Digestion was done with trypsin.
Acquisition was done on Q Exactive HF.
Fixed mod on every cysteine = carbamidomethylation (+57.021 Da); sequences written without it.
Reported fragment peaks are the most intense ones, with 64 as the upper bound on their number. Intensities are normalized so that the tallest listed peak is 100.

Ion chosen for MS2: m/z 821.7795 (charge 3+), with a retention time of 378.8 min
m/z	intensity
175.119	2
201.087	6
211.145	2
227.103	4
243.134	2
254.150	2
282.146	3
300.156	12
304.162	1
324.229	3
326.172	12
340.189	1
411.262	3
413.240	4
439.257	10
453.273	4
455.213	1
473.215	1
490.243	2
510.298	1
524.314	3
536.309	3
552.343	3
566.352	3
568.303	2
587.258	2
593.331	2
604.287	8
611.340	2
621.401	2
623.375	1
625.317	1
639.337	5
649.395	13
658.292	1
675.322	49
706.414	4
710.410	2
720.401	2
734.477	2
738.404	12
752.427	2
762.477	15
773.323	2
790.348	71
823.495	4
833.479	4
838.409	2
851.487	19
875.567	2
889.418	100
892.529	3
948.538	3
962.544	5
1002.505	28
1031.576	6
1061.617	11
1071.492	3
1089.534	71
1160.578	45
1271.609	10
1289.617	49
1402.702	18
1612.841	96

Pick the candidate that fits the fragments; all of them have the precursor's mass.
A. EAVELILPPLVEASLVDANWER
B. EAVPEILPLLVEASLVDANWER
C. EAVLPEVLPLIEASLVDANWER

The answer is C, EAVLPEVLPLIEASLVDANWER.

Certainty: firm
Peak labels: y(1) (175.12), y(2) (304.16), y(3) (490.24), y(4) (604.29), y(5) (675.32), y(6) (790.35), y(7) (889.42), y(8) (1002.51), y(9) (1089.53), y(10) (1160.58), y(11) (1289.62), y(12) (1402.70), y(14) (1612.84), b(2) (201.09), b(3) (300.16), b(4) (413.24), b(5) (510.30), b(6) (639.34), b(7) (738.40), b(8) (851.49), b(9) (948.54), b(10) (1061.62), y(3)-NH3 (473.22), y(4)-NH3 (587.26), y(5)-NH3 (658.29), y(6)-NH3 (773.32), y(11)-H2O (1271.61), b(3)-H2O (282.15), b(7)-H2O (720.40), b(8)-H2O (833.48), a(6) (611.34), a(7) (710.41), a(8) (823.50), LP internal (211.15), PE internal (227.10), IE internal (243.13), LPL internal (324.23), PEV internal (326.17), LPE internal (340.19), VLPE internal (439.26), PLIE internal (453.27), PEVLP internal (536.31), PEVLPL internal (649.40)